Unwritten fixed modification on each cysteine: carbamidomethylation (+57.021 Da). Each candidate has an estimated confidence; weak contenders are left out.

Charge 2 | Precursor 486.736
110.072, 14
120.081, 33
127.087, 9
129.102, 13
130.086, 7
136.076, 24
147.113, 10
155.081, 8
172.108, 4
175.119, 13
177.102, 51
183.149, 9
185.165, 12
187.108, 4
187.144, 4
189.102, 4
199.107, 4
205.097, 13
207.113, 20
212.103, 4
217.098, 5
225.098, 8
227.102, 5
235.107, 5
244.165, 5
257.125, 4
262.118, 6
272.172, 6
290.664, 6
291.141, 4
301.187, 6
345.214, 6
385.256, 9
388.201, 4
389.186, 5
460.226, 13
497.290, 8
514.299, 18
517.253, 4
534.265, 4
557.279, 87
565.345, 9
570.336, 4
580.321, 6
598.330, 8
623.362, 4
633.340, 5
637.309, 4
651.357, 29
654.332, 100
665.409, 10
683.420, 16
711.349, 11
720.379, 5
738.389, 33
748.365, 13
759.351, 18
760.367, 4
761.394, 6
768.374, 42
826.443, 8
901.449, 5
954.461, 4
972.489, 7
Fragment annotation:
120.081 → imm(F)
127.087 → int(GP-CO)
155.081 → int(GP)
175.119 → y1
177.102 → a2
205.097 → b2
212.103 → int(GGP)
262.118 → b3
460.226 → y5
557.279 → y6
637.309 → y7-NH3
654.332 → y7
711.349 → y8
768.374 → y9
Sequence: GFGGPPGGGNR, probability 99%
Calculated monoisotopic mass: 971.4573 Da; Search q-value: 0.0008; Precursor neutral mass: 971.457 Da; Residues whose order the peaks leave open: G1-F2, G7-N10

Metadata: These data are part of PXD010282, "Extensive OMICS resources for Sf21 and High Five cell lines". The study covers Spodoptera frugiperda and Trichoplusia ni. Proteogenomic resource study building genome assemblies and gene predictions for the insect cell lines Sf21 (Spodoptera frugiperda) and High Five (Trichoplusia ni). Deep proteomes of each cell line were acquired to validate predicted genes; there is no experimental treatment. Experimental condition: strain: Sf21; material: cells; extract: tryptic peptides, high pH reversed-phase prefractionated; method: MaxQuant Andromeda peak list, HCD FTMS. Proteins were digested with trypsin. Multiply charged fragments may be listed at their singly charged m/z, since the data were charge-deconvoluted.